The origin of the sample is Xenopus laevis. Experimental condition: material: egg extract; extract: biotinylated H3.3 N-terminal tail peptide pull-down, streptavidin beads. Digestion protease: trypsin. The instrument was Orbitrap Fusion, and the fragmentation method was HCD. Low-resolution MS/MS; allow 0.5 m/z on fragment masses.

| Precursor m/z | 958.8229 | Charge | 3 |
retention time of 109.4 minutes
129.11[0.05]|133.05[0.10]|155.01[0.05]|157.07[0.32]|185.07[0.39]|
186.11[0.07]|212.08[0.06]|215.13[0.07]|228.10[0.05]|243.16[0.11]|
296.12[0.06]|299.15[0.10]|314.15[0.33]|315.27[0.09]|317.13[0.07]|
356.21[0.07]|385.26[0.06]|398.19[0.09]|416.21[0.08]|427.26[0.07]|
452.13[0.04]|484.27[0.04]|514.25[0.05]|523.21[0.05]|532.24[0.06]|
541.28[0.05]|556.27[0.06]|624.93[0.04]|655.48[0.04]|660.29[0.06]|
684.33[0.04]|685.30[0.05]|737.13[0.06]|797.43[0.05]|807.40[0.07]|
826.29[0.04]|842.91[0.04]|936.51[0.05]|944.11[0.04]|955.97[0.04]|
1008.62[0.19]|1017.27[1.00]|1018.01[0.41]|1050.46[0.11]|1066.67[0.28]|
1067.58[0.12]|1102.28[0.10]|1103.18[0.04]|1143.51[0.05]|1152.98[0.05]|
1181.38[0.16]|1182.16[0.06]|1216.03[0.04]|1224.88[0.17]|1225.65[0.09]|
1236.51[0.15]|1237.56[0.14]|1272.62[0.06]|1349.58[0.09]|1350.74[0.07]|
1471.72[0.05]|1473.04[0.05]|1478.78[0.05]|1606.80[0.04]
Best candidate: ALELSGTAVPSELEQLWNEFKEQQK (near certain, 99%)
Formula: C128H200N32O43
Precursor mass error: +0.8 ppm
Explained intensity: 56%
Bonds covered: 15 of 24
Precursor neutral mass: 2873.447 Da
Stretches of unproven order: A1-L2, G6-T7, P10-L13, E14-Q15, E22-K25
Peaks accounted for:
mz,ion
157.07,a2
185.07,b2
296.12,b3-H2O
314.15,b3
385.26,y3-H2O
427.26,b4
532.24,y4
660.29,y5
807.40,y6
936.51,y7
1017.27,y16++
1050.46,y8
1066.67,y17++
1102.28,y18++
1143.51,y19-H2O++
1181.38,y20++
1224.88,y21++
1236.51,y9
1237.56,y9 M+1
1349.58,y10
1350.74,y10 M+1
1606.80,y12